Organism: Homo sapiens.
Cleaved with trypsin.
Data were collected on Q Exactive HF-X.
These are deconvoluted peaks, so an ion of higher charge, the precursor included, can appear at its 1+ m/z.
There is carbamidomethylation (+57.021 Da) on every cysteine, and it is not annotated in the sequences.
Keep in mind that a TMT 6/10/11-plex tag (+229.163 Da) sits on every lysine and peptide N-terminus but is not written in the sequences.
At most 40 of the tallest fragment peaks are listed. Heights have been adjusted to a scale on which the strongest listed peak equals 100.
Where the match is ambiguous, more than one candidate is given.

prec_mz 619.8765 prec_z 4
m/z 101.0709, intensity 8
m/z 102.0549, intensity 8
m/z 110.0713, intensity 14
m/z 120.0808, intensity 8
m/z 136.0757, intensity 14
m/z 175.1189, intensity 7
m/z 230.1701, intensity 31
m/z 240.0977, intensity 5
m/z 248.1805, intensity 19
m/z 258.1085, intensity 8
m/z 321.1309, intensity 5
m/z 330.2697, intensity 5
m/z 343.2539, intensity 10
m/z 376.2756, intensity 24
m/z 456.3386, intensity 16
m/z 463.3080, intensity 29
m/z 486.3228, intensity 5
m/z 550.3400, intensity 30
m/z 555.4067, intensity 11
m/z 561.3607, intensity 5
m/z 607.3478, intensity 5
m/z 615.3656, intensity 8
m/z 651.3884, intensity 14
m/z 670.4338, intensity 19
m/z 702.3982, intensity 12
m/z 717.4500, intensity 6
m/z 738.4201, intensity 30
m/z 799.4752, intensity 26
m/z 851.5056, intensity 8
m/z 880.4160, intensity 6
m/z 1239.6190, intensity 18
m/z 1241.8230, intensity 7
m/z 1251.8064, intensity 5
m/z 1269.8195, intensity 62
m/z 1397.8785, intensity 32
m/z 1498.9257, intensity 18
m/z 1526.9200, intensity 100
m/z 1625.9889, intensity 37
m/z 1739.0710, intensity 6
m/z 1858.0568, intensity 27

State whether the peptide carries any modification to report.
None.

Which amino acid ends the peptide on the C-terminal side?
Residue: lysine (K).

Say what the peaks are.
* 101.0709 = immonium Q
* 102.0549 = immonium E
* 230.1701 = tag ion
* 240.0977 = int. QE-H2O
* 258.1085 = int. QE
* 343.2539 = b1
* 376.2756 = y1
* 456.3386 = b2
* 463.3080 = y2
* 486.3228 = int. KQ
* 550.3400 = y3
* 555.4067 = b3
* 615.3656 = int. KQE
* 651.3884 = y4
* 670.4338 = b4
* 738.4201 = y5
* 799.4752 = b5
* 851.5056 = y6
* 1241.8230 = a7
* 1251.8064 = b7-H2O
* 1269.8195 = b7
* 1397.8785 = b8
* 1498.9257 = a9
* 1526.9200 = b9
* 1625.9889 = b10
* 1739.0710 = b11

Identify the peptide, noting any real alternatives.
IIVDELKQEVISTSSK (0.99)

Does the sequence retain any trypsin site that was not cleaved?
n = 1; after K7.

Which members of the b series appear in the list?
b1, b2, b3, b4, b5, b7, b8, b9, b10 and b11.

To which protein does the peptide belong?
Small ribosomal subunit protein RACK1 (RACK1, P63244), residues 265 to 280.

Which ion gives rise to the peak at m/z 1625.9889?
The annotation at m/z 1625.9889 is b10, which stands for the first 10 residues (IIVDELKQEV), charge 1+.